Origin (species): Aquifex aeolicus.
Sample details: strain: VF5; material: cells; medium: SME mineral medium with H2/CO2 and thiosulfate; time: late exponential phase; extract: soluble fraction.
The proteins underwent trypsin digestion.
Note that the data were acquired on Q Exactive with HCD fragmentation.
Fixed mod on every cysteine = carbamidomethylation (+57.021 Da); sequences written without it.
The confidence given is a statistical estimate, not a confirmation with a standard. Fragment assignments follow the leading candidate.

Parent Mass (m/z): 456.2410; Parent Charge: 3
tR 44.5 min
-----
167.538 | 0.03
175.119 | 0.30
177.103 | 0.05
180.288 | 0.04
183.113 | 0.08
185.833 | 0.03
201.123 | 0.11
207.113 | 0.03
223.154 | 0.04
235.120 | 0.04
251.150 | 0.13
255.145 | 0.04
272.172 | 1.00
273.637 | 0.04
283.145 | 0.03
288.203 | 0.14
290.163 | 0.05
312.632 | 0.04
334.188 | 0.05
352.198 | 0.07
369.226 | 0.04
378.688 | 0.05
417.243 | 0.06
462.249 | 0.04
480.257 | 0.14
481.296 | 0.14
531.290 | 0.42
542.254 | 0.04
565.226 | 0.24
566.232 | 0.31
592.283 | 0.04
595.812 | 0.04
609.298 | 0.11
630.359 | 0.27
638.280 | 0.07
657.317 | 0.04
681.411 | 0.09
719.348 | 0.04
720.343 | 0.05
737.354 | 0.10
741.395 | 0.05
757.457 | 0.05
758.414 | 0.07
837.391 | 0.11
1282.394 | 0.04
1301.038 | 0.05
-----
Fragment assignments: 175.119: y1 +R | 288.203: y2 +L | 417.243: y3 +E | 531.290: y4 +N | 630.359: y5 +V | 758.414: y6 +Q | 251.150: b2 +HL | 352.198: b3 +T | 480.257: b4 +Q | 609.298: b5 +E | 737.354: b6 +Q | 741.395: y6-17 | 334.188: b3-18 | 462.249: b4-18 | 719.348: b6-18 | 223.154: a2
Putative peptide: HLTQEQVNELR
Confidence: secure, 99%
Modifications: none
Chemical formula: C57H95N19O20
Intensity explained: 40%
From protein: RNA polymerase-binding transcription factor DksA (dksA, O67865)
Taxon: Aquifex aeolicus
Precursor neutral mass: 1365.701 Da
Order not fixed by the main ion series: H1-L2